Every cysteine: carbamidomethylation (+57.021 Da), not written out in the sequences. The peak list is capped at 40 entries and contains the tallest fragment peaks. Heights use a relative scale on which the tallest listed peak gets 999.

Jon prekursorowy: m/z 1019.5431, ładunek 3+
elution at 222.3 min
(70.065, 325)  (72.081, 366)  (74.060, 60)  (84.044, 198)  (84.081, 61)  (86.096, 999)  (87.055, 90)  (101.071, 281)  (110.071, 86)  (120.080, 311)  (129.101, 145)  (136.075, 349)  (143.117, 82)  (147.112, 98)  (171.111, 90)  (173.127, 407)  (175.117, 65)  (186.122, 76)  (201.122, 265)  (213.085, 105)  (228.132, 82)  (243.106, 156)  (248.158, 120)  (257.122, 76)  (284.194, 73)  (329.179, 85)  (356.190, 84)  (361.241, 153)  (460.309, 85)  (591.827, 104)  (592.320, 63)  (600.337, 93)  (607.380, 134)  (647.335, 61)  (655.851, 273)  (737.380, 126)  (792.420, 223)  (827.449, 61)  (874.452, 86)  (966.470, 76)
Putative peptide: TVQQKLEQLNQYPDFNNYLIFVLTK
Estimated confidence: 90%
Also possible: none
PTMs: none
Chemical formula: C142H218N34O41
Share of listed intensity explained: 88%
Bond coverage: 11 of 24
Protein's organism: Homo sapiens
Precursor neutral mass: 3055.607 Da
Residues whose order the peaks leave open: T1-V2, Q4-E7, Q8-N10, P13-I20
Assigned peaks: 147.11 is y1, 74.06 is y1^2+, 248.16 is y2, 361.24 is y3, 460.31 is y4, 607.38 is y5, 792.42 is y13^2+, 201.12 is b2, 329.18 is b3, 827.45 is b7, 591.83 is b10^2+, 655.85 is b11^2+, 737.38 is b12^2+, 129.10 is y1-H2O, 647.34 is b11-NH3^2+, 173.13 is a2, 213.09 is PD internal, 228.13 is VQ internal, 243.11 is NQ internal, 257.12 is QQ internal, 356.19 is VQQ internal, 70.07 is immonium P, 72.08 is immonium V, 84.04 is immonium E-H2O, 84.08 is immonium K-NH3, 86.10 is immonium L/I, 87.06 is immonium N, 101.07 is immonium Q, 120.08 is immonium F, 136.08 is immonium Y

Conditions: Derived from Homo sapiens. Recorded for this sample: strain: U2OS; material: cells; method: SILAC labelling, Q Exactive. The digestion used trypsin. The spectra were recorded with HCD fragmentation.